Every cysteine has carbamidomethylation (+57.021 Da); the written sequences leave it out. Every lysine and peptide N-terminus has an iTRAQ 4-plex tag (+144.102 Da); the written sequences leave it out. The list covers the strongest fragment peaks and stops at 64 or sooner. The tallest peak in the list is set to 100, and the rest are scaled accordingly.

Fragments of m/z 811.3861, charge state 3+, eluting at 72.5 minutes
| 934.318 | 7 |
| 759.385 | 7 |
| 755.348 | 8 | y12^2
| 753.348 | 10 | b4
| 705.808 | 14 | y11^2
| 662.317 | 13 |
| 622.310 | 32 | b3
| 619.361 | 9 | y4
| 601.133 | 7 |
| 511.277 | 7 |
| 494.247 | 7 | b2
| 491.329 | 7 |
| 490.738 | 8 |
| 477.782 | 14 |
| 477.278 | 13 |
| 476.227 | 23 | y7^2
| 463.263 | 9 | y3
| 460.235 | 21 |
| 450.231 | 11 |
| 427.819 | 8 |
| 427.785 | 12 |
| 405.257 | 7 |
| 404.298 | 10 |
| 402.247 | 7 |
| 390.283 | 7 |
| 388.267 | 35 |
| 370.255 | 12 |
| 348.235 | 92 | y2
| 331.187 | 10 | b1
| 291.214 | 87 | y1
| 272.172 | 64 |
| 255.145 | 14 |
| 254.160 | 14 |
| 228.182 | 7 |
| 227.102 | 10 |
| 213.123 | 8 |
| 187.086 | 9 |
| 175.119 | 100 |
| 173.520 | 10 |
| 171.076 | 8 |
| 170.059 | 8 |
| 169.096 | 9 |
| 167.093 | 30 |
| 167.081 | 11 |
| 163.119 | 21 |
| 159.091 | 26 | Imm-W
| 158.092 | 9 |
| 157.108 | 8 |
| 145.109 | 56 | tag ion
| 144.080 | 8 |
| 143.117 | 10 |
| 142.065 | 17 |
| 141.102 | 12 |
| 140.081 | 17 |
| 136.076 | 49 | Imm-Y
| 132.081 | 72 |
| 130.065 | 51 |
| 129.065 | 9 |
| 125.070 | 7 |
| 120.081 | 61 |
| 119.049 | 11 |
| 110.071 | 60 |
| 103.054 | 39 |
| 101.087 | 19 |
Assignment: WYQMGIVSWGEGCDRDGK
Confidence: confident
PTMs: only the fixed ones
Elemental formula: C101[13C]6H158N28[15N]2O31S2
Error: +3.0 ppm
Intensity explained: 31%
Bond coverage: 11 of 17
Measured neutral mass: 2431.136 Da

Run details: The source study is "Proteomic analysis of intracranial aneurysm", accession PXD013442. Origin (species): Homo sapiens. Enzyme used for proteolysis: trypsin. The instrument in this experiment was LTQ Orbitrap; ions were fragmented by HCD.